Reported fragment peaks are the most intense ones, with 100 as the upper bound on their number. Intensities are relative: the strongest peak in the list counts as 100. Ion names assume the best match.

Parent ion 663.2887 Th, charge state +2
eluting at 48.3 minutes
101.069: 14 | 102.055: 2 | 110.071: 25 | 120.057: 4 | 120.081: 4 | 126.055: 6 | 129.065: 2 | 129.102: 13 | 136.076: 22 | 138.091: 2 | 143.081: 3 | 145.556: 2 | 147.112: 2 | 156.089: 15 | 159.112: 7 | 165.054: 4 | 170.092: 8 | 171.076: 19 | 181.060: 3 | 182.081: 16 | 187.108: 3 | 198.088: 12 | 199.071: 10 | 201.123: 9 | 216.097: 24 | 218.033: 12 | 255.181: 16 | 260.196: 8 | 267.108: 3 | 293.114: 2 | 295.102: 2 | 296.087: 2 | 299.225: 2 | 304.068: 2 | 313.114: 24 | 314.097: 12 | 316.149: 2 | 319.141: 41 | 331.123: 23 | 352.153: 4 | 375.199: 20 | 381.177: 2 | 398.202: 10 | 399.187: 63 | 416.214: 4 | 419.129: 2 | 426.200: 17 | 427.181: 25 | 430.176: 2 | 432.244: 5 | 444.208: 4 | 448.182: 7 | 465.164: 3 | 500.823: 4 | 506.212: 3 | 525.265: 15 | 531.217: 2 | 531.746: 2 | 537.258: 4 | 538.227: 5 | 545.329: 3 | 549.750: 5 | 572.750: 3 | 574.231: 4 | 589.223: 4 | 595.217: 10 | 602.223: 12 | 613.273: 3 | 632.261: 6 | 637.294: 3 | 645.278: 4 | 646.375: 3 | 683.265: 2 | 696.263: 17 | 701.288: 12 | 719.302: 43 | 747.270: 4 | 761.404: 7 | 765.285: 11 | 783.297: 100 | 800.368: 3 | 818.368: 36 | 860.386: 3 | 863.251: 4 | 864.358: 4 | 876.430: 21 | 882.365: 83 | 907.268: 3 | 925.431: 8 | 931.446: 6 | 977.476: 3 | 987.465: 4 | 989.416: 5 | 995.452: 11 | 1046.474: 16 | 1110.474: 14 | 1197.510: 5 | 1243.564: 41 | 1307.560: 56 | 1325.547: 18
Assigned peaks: a1 = 101.069, imm(E) = 102.055, imm(H) = 110.071, imm(Y) = 136.076, internal VS-CO = 159.112, y1 = 182.081, internal VS = 187.108, b2-H2O = 198.088, b2-NH3 = 199.071, b2 = 216.097, internal EH = 267.108, b3-H2O = 313.114, b3-NH3 = 314.097, internal SDI = 316.149, y2 = 319.141, b3 = 331.123, a4 = 416.214, b4-H2O = 426.200, b4-NH3 = 427.181, y3-H2O = 430.176, b4 = 444.208, y3 = 448.182, internal STM[Oxidation]E = 465.164, b5-H2O = 525.265, y4-CH4SO = 531.217, b10^2 = 572.750, y4 = 595.217, y5 = 696.263, y6-CH4SO = 719.302, y6-H2O = 765.285, y6 = 783.297, y7-CH4SO = 818.368, b8-H2O = 860.386, y7-H2O = 864.358, y7 = 882.365, y8-CH4SO = 931.446, b9-H2O = 989.416, y8 = 995.452, y9-CH4SO = 1046.474, y9 = 1110.474, y10 = 1197.510
Suggested sequence: QSDIVSTM[Oxidation]EHY - almost certain
PTMs: oxidation on M8
Molecular formula: C55H84N14O22S
Share of listed intensity explained: 58%
Bond coverage: 10 of 10
Protein match: CST complex subunit STN1 (STN1, Q9H668)
Position in protein: 354-364
Neutral mass: 1324.563 Da

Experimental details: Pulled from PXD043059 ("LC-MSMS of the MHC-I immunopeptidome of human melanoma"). Sample species: Homo sapiens. Recorded for this sample: extract: MHC class I immunoprecipitated peptides. Data were acquired on peptides that had not been treated with a protease. Analysis was carried out on orbitrap.